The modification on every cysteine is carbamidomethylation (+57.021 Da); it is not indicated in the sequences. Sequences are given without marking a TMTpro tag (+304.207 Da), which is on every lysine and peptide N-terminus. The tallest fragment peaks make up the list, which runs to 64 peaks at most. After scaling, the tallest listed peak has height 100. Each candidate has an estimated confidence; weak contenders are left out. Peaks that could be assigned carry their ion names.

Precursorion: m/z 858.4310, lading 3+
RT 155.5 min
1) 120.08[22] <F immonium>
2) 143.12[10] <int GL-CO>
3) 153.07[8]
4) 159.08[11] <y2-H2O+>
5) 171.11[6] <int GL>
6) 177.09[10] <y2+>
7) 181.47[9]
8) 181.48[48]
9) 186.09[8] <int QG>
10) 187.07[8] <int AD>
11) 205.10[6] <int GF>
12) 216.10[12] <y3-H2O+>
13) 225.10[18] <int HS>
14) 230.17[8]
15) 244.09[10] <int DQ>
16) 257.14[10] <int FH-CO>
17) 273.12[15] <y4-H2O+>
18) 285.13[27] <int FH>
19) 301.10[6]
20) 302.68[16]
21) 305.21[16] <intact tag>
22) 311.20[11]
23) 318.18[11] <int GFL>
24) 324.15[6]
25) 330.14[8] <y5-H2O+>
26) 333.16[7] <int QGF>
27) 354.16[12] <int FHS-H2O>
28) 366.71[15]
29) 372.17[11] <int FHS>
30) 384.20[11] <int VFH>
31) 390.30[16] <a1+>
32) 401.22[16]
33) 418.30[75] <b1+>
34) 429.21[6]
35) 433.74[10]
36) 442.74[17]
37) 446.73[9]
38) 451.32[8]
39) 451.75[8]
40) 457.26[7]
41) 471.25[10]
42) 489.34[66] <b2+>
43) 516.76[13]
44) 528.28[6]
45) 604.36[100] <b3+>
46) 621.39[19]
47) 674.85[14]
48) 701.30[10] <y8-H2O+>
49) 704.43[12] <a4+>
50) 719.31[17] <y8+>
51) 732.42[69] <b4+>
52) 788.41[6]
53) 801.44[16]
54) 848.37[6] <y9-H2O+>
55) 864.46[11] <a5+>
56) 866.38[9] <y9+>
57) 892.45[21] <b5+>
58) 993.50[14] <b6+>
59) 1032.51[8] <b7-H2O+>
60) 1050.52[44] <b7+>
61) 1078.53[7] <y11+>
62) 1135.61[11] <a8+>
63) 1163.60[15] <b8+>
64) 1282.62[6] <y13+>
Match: LADQCTGLQGFLVFHSFGGGTG
Assignment confidence: very high, 99%
PTMs: only the fixed ones
Molecular formula: C109[13C]7H174N28[15N]2O34S
Calculated monoisotopic mass: 2572.2705 Da
Matched intensity: 73%
Bond coverage: 13 of 21
Precursor neutral mass: 2572.271 Da
Specificity: one end was not made by the enzyme
Order not fixed by the main ion series: G10-F11, L12-V13, H15-G20, T21-G22

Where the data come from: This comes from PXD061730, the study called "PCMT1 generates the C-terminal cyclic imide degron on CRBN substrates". The study covers Homo sapiens and Mus musculus. Protein digestion was performed with trypsin. Mass spectrometer: Orbitrap Eclipse. Fragmentation method: HCD.